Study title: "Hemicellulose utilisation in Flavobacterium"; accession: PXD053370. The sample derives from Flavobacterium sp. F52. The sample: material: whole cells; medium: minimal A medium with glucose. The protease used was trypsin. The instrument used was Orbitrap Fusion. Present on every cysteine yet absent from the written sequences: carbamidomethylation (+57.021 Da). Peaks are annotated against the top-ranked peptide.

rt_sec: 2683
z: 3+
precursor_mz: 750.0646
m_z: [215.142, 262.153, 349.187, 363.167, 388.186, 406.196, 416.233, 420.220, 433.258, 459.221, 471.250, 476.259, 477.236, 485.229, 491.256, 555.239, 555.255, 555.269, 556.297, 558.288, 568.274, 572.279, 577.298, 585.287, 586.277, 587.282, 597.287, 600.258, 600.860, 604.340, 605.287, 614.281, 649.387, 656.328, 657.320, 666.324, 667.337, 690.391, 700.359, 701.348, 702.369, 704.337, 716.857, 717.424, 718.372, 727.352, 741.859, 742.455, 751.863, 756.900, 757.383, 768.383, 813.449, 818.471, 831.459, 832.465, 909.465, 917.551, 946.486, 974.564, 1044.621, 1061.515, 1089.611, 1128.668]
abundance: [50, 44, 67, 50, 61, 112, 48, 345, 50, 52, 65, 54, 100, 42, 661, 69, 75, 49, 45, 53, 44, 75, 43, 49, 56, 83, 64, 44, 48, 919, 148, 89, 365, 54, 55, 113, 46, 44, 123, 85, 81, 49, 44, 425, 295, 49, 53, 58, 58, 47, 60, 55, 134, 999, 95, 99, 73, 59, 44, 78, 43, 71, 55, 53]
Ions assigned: y8+ at 818.471; y6+ at 604.340; y5+ at 491.256; y7+ at 717.424; y4+ at 420.220; b6+ at 718.372; b5+ at 605.287; b7-H2O+ at 813.449; b6-H2O+ at 700.359; b3+ at 406.196; b4+ at 477.236; b7+ isotope at 832.465; b7+ at 831.459; b6-NH3+ at 701.348; b5-H2O+ at 587.282; y10+ at 974.564; b9+ at 1061.515; y3+ at 349.187; b3-H2O+ at 388.186; y9+ at 917.551; b4-H2O+ at 459.221; a2+ at 215.142; internal-YAQ at 363.167; y15-H2O++ at 756.900; y2+ at 262.153; b8+ at 946.486; a5+ at 577.298
Assignment: EIYAQLIDDVNGVTILAASSR (50%); alternatively EIYAQLIDDVNGVTLLAASSR (25%); alternatively EIYAQIIDDVNGVTILAASSR (25%)
These differ only by I and L, which have the same mass.
Neutral mass: 2247.172 Da